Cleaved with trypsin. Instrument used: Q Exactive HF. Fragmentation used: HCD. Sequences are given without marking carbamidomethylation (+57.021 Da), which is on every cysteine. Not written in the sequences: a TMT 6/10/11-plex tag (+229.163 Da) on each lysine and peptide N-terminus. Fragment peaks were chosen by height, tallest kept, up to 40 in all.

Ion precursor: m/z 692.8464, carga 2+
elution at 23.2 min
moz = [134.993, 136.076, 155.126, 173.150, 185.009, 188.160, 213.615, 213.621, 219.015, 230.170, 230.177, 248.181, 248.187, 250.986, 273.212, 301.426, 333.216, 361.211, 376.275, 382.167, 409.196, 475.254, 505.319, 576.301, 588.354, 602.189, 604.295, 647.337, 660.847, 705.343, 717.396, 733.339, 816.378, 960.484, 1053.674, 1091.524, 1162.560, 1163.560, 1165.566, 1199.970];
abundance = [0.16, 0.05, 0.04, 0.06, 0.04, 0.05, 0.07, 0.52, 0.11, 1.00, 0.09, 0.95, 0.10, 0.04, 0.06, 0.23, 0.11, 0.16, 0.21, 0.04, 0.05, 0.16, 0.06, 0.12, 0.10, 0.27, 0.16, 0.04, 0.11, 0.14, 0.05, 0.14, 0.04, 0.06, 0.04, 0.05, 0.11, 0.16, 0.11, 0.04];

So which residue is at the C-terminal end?
Lysine (K)

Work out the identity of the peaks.
376.28 -> y1; 505.32 -> y2; 361.21 -> b1; 475.25 -> b2; 604.30 -> b3; 733.34 -> b4; 588.35 -> y3-CH4SO; 717.40 -> y4-CH4SO; 960.48 -> y6-CH4SO; 816.38 -> b5-CH4SO; 333.22 -> a1; 576.30 -> a3; 705.34 -> a4; 660.85 -> precursor-CH4SO++; 230.17 -> cleaved tag

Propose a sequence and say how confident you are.
MNEEM[Oxidation]EK (very high, 99%)

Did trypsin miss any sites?
No missed cleavages.

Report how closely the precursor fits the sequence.
Calculated m/z: 692.8463; error: +0.2 ppm.